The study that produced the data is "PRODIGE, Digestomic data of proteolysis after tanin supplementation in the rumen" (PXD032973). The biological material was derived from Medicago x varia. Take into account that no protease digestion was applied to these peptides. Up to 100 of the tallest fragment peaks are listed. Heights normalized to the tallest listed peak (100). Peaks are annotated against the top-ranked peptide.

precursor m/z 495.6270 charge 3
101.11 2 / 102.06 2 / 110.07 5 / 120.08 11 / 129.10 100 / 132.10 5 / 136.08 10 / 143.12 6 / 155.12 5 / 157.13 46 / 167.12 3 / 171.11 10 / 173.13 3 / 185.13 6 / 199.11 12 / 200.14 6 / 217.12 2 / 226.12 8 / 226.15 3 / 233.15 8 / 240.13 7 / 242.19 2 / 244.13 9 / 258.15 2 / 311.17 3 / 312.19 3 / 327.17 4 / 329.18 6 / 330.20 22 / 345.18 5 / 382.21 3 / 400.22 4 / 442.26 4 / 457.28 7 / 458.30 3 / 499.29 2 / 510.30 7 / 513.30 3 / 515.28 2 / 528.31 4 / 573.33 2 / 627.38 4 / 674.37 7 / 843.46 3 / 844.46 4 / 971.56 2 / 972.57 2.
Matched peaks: [(101.11, "imm K"), (102.06, "imm E"), (132.10, "y1+"), (157.13, "a2+"), (167.12, "b2-H2O+"), (185.13, "b2+"), (233.15, "y2+"), (311.17, "internal-KEA-H2O"), (312.19, "y3-H2O+"), (327.17, "internal-TDK-H2O"), (329.18, "internal-KEA"), (330.20, "y3+"), (345.18, "internal-TDK"), (400.22, "internal-EAKA"), (442.26, "b4+"), (457.28, "internal-KEAK"), (458.30, "y4+"), (513.30, "b5+"), (573.33, "y5+"), (674.37, "y6+"), (972.57, "y9+")]
Candidate: AIKEAKAVTDKPTL - 99%
PTMs: none | Calculated mass: 1483.8610 Da | Mass error: -1.2 ppm | Explained intensity: 39% | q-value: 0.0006 | Order not shown by the fragments: A1-I2, K3-E4, K6-V8